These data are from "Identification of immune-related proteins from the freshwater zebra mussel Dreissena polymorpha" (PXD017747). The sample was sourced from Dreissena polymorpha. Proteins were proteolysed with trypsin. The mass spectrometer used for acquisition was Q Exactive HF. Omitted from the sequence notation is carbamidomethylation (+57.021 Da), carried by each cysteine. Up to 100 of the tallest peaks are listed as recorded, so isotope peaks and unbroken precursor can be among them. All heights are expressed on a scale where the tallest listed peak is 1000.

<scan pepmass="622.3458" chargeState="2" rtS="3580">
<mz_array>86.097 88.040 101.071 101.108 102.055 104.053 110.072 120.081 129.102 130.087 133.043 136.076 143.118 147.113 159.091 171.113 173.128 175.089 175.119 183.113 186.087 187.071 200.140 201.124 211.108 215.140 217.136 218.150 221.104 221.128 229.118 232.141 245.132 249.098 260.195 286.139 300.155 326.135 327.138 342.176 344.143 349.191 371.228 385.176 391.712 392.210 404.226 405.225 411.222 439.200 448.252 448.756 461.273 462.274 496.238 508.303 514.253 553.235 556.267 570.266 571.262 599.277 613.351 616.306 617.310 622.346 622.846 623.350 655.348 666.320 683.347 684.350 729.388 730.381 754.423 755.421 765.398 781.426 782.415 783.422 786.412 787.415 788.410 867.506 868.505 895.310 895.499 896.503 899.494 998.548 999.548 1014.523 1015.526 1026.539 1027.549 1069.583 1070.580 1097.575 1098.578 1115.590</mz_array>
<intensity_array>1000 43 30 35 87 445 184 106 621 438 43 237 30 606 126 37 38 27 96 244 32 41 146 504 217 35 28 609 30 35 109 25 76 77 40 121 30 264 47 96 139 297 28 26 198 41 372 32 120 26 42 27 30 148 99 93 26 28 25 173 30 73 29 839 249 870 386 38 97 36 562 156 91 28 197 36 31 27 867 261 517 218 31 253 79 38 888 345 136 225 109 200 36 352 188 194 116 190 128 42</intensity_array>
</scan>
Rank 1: [Acetyl]-ADRANLVLMAK
Certainty: secure, 99%
PTMs: acetylation on the N-terminus
Elemental formula: C53H94N16O16S
Calculated monoisotopic mass: 1242.6754 Da
Error: +1.3 ppm
Cleavages seen: 7 of 10
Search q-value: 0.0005
From protein: 14-3-3 domain-containing protein (DPMN_086258, A0A9D3YH81)
Position in protein: 2-12
Observed mass: 1242.677 Da
Assignments:
86.097  imm. L/I
895.499  b8+
622.346  parent++
782.415  b7+
129.102  y1-H2O+
218.150  y2+
147.113  y1+
683.347  b6+
201.124  y2-NH3+
104.053  imm. M
130.087  y1-NH3+
622.846  parent++ 13C
1026.539  b9+
896.503  b8+ 13C
349.191  y3+
783.422  b7+ 13C
867.506  a8+
998.548  a9+
391.712  b7++
754.423  a7+
1069.583  a10+
1097.575  b10+
1027.549  b9+ 13C
570.266  b5+
684.350  b6+ 13C
462.274  y4+
200.140  y2-H2O+
1098.578  b10+ 13C
1070.580  a10+ 13C
999.548  a9+ 13C
655.348  a6+
342.176  b6++
508.303  y9++
868.505  a8+ 13C
245.132  internal-LM
88.040  imm. D
448.252  b8++
392.210  b7++ 13C
623.350  parent++ 13C2
755.421  a7+ 13C
666.320  b6-NH3+
101.108  imm. K
186.087  internal-AN
553.235  b5-NH3+
217.136  internal-LM-CO
448.756  b8++ 13C